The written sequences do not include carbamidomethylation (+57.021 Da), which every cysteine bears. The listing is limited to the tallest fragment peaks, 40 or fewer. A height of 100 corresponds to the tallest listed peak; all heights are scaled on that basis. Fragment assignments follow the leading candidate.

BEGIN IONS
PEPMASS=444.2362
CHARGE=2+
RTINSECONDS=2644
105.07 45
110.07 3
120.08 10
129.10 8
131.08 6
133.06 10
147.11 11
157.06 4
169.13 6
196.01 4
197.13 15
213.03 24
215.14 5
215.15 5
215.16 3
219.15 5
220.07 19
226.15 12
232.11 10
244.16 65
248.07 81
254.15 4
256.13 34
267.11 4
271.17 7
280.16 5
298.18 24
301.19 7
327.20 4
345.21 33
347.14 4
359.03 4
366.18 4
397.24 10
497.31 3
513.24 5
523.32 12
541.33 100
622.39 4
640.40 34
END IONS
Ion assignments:
147.11 y1
244.16 y2
541.33 y5
271.17 y5++
640.40 y6
248.07 b2
347.14 b3
129.10 y1-H2O
226.15 y2-H2O
523.32 y5-H2O
622.39 y6-H2O
220.07 a2
280.16 int(LPS-H2O)
298.18 int(LPS)
397.24 int(SVLP)
Likeliest peptide: CSVLPSPK
Confidence: 80%
Other possibilities: another sequence or form (prob. 20%)

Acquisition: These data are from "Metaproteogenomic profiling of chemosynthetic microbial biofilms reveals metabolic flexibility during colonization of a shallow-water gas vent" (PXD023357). Recorded for this sample: organism: microbial mat metagenome (Epsilon- and Gammaproteobacteria); material: filamentous microbial biofilm; setting: shallow-water marine gas vent, about 3 m depth; extract: total protein, Laemmli buffer and urea, in-gel trypsin digest; method: label-free nanoLC-MS/MS, C18, Q Exactive HF, data-dependent acquisition. The digesting enzyme was trypsin.